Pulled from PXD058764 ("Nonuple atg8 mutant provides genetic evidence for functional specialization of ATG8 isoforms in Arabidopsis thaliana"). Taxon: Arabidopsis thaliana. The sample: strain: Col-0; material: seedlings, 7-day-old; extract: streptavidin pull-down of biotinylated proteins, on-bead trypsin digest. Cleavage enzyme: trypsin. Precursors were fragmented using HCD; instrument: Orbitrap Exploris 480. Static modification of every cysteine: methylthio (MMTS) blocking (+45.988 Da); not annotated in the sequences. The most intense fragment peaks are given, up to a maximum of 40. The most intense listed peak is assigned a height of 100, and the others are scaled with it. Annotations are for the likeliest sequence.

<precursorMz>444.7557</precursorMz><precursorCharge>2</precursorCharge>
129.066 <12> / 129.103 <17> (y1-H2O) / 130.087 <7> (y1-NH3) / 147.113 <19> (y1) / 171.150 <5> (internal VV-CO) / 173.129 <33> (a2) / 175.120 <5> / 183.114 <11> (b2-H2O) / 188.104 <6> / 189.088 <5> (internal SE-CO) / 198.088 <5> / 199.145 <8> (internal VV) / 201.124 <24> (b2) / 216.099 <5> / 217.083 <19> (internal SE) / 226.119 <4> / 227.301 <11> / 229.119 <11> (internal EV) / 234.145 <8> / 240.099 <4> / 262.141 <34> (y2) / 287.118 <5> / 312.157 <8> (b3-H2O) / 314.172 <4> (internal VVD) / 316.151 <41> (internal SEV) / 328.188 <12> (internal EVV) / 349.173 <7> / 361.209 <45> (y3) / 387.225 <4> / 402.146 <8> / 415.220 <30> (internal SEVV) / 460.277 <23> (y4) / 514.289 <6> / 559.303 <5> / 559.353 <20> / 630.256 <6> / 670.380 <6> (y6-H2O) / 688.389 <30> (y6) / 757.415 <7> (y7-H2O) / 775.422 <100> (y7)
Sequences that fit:
- ISEVVVDK	0.99
Monoisotopic mass: 887.4964 Da | Matched intensity: 80% | Bonds covered: 6 of 7 | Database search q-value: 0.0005